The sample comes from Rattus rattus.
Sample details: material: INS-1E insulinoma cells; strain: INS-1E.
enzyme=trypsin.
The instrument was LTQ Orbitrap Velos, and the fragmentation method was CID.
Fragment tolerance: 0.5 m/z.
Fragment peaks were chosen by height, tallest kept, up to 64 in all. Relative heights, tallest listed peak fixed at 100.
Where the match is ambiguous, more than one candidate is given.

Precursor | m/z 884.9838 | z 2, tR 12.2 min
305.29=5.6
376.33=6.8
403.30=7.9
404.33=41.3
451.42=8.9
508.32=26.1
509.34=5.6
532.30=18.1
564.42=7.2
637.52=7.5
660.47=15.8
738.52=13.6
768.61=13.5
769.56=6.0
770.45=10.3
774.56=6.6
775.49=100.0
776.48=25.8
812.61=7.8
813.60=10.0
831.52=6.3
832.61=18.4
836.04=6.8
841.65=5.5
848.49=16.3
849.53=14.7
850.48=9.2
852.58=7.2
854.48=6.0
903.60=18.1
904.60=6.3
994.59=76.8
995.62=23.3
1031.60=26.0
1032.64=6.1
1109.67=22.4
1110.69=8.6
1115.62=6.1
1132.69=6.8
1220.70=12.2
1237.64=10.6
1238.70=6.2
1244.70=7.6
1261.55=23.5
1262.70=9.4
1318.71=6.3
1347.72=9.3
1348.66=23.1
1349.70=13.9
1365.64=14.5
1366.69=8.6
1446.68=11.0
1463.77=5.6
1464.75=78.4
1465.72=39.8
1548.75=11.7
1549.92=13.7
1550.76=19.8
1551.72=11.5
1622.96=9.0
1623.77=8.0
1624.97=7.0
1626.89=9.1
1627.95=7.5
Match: [iTRAQ8plex]-VQQDGAQTEGK[iTRAQ8plex]
Conf.: confident
Molecular formula: C60[13C]14H125N21[15N]2O26
Precursor error: -2.6 ppm
Share of listed intensity explained: 64%
Cleavages seen: 10 of 10
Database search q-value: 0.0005
Neutral mass: 1767.953 Da
Explained peaks: a1 = 376.33, b1 = 404.33, y1 = 451.42, y2 = 508.32, y2 13C = 509.34, b2 = 532.30, y3 = 637.52, b3 = 660.47, y4 = 738.52, b4 = 775.49, b4 13C = 776.48, b5 = 832.61, y5-H2O = 848.49, b6 = 903.60, b6 13C = 904.60, y7 = 994.59, y7 13C = 995.62, b7 = 1031.60, b7 13C = 1032.64, y8 = 1109.67, y8 13C = 1110.69, b8-NH3 = 1115.62, b8 = 1132.69, y9-NH3 = 1220.70, y9 = 1237.64, y9 13C = 1238.70, b9-NH3 = 1244.70, b9 = 1261.55, b9 13C = 1262.70, b10 = 1318.71, y10-H2O = 1347.72, y10-NH3 = 1348.66, y10-NH3 13C = 1349.70, y10 = 1365.64, y10 13C = 1366.69